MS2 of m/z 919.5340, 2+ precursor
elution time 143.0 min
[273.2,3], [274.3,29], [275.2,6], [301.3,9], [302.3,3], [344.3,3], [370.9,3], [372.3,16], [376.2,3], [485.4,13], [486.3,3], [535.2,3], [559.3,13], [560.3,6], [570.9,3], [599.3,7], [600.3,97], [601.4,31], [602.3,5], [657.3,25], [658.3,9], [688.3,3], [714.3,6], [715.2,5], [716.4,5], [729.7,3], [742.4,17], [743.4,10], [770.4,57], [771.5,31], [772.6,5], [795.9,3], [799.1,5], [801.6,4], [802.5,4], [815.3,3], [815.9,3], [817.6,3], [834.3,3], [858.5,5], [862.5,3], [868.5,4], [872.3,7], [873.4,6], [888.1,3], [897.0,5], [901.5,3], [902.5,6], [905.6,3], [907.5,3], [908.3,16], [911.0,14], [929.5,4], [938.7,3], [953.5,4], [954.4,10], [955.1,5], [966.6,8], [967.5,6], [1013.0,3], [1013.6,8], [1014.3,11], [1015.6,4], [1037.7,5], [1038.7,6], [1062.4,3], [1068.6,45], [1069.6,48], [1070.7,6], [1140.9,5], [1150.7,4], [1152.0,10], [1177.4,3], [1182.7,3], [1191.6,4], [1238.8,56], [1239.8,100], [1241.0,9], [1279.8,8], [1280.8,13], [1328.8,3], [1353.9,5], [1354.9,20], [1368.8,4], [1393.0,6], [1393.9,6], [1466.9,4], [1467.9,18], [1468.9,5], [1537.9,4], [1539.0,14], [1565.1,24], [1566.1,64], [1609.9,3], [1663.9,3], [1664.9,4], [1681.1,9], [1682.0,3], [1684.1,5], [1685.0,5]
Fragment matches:
ion	m/z
y2+	274.3
y5+	559.3
y6+	688.3
y7+	801.6
y10+	1068.6
y12+	1238.8
y13+	1353.9
y14+	1466.9
y15+	1537.9
b1+	301.3
b2+	372.3
b3+	485.4
b4+	600.3
b5+	657.3
b6+	770.4
b8+	966.6
b9+	1037.7
b10+	1150.7
b11+	1279.8
b12+	1393.0
b14+	1565.1
y9-H2O+	953.5
a1+	273.2
a2+	344.3
a6+	742.4
y5+ isotope	560.3
b4+ isotope	601.4
b5+ isotope	658.3
b6+ isotope	771.5
b8+ isotope	967.5
b12+ isotope	1393.9
Peptide: (tmt)-AALDGLPVALEIGDVR, confident, 99%
PTMs: a TMT 6/10/11-plex tag on the N-terminus
Calculated mass: 1837.0512 Da
Share of listed intensity explained: 48%
Cleavages seen: 12 of 15
Protein match: UDP-glucose 4-epimerase (PAPYR_701, A0ABQ8UY48)
Residues: 612-627
Neutral mass: 1837.053 Da

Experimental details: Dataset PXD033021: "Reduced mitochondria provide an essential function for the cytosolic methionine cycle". The sample material stems from Paratrimastix pyriformis. Enzymatic digestion was performed using trypsin. Fragmentation: CID; instrument: Orbitrap Fusion. Fragment masses are of low resolution, good to about 0.5 m/z.